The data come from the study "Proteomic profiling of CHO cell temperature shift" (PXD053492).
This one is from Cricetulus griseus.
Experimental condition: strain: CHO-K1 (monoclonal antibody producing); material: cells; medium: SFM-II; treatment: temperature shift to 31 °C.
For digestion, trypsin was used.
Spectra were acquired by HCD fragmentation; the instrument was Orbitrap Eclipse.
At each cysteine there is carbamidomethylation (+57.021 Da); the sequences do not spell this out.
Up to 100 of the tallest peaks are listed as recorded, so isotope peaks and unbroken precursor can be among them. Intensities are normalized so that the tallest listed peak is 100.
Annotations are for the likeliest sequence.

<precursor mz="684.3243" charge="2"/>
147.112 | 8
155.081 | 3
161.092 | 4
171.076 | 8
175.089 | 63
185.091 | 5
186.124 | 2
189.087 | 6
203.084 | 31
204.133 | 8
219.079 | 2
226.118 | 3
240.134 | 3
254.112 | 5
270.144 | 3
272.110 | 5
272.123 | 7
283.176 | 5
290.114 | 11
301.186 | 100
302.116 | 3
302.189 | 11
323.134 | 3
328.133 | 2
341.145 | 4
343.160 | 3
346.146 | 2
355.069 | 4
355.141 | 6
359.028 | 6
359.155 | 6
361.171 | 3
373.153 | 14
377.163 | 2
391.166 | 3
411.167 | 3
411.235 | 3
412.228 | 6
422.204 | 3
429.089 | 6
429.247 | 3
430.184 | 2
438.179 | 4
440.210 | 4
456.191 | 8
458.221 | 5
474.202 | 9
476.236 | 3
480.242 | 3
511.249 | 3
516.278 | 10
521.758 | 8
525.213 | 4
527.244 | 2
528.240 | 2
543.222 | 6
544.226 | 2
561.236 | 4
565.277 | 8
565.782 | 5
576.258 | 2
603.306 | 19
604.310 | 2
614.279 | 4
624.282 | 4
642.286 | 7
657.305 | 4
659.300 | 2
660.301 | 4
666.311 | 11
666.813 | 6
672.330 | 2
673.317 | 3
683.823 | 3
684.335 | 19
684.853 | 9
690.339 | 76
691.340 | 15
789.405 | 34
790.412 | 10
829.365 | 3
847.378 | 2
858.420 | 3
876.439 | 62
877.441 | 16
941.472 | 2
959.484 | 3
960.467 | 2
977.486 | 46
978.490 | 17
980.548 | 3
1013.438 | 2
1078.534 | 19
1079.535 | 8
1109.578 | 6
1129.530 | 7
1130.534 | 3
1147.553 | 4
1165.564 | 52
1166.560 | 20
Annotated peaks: 147.11 = y1 | 204.13 = y2 | 301.19 = y3 | 429.25 = y4 | 516.28 = y5 | 603.31 = y6 | 690.34 = y7 | 789.41 = y8 | 876.44 = y9 | 977.49 = y10 | 1078.53 = y11 | 1165.56 = y12 | 203.08 = b2 | 290.11 = b3 | 391.17 = b4 | 186.12 = y2-18 | 283.18 = y3-18 | 411.24 = y4-18 | 672.33 = y7-18 | 673.32 = y7-17 | 858.42 = y9-18 | 959.48 = y10-18 | 960.47 = y10-17 | 480.24 = y10-18^2+ | 1147.55 = y12-18 | 373.15 = b4-18 | 474.20 = b5-18 | 561.24 = b6-18 | 660.30 = b7-18 | 175.09 = a2 | 155.08 = internal PG | 161.09 = internal ST-28 | 171.08 = internal ST-18 | 189.09 = internal ST | 219.08 = internal MS | 226.12 = internal QP | 361.17 = internal SVSS | 377.16 = internal STTS | 302.19 = y3 isotope | 604.31 = y6 isotope | 691.34 = y7 isotope | 790.41 = y8 isotope | 877.44 = y9 isotope | 978.49 = y10 isotope | 1079.54 = y11 isotope | 1166.56 = y12 isotope
Likeliest peptide: AMSTTSVSSSQPGK 99%
PTMs: none; Theoretical neutral mass: 1366.6398 Da; Share of listed intensity explained: 75%; Bond coverage: 12 of 13; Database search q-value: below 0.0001; Neutral mass: 1366.634 Da; Residues whose order the peaks leave open: A1-M2